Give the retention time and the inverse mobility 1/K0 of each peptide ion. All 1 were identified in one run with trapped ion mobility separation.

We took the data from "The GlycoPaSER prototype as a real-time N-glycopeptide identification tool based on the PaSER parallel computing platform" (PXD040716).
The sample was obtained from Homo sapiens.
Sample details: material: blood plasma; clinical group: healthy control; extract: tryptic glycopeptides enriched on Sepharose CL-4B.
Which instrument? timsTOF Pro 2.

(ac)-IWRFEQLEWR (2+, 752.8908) RT 10.4 min; 1/K0 = 1.053